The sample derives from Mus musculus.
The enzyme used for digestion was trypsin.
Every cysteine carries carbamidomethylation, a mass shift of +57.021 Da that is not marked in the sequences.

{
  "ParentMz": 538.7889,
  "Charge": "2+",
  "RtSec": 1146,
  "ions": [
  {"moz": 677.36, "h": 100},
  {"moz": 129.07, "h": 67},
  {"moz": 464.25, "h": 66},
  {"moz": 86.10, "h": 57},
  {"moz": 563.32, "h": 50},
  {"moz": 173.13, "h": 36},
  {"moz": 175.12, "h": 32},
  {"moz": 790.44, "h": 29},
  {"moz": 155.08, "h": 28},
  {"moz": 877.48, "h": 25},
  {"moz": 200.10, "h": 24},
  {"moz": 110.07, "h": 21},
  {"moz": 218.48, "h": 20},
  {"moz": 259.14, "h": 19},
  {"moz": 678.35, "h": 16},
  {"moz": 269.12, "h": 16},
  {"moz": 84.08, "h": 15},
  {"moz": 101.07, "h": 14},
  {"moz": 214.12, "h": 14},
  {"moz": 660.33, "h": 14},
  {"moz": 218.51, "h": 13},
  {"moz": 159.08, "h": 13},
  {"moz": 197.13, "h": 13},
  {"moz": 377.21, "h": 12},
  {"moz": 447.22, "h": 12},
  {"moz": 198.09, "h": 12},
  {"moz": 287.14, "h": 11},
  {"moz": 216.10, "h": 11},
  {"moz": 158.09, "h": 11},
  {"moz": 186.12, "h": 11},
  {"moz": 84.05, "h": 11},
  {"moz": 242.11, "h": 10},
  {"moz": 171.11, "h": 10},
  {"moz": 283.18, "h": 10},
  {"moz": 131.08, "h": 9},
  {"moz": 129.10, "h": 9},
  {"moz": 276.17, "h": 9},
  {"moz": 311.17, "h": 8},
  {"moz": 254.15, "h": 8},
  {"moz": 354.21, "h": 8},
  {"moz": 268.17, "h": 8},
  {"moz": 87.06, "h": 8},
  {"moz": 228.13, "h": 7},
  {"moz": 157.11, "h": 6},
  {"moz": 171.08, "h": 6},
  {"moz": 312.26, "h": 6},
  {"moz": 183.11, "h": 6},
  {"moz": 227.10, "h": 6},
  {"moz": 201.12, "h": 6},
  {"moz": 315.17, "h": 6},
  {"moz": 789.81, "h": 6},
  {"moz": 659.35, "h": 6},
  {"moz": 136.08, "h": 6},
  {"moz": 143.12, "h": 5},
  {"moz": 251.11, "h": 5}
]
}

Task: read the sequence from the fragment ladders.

Neutral mass 1075.563 Da (precursor m/z 538.7889, 2+).

y ladder from the C-terminus, baseline water + proton = 19.018:
y1 175.12: +156.10 = R
y2 276.17: +101.05 = T
y3 377.21: +101.04 = T
y4 464.25: +87.04 = S
y5 563.32: +99.07 = V
y6 677.36: +114.04 = N
y7 790.44: +113.08 = L/I
y8 877.48: +87.04 = S
Step from the last y ion to MH+: 199.09 = perhaps A + Q (order unknown)

b ladder, starting at 1.007 for a proton, read from the N-terminus:
b? 129.07: +128.06 = perhaps Q, or A + G (order unknown)
b? 200.10: +71.03 = A
b? 287.14: +87.04 = S

These singly charged ions give only part of the sequence: (128.06 Da)ASLNVSTTR. L is written for L/I.

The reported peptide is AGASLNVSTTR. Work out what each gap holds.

128.06 Da is AG, whose residues add up to 128.059.
Its calculated mass is 1075.562 Da, and the precursor gives 1075.563.

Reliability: high, 99%
Interpreted peaks: 175.12 (y1); 276.17 (y2); 377.21 (y3); 464.25 (y4); 563.32 (y5); 677.36 (y6); 790.44 (y7); 877.48 (y8); 129.07 (b2); 200.10 (b3); 287.14 (b4); 157.11 (y1-H2O); 158.09 (y1-NH3); 259.14 (y2-NH3); 447.22 (y4-NH3); 659.35 (y6-H2O); 660.33 (y6-NH3); 269.12 (b4-H2O); 101.07 (a2); 131.08 (internal-AS-CO); 159.08 (internal-AS); 173.13 (internal-SL-CO); 183.11 (internal-SL-H2O); 186.12 (internal-NV-CO); 198.09 (internal-GAS-H2O); 201.12 (internal-SL); 214.12 (internal-NV); 216.10 (internal-GAS); 228.13 (internal-LN); 315.17 (internal-SLN); 86.10 (imm L/I); 87.06 (imm N)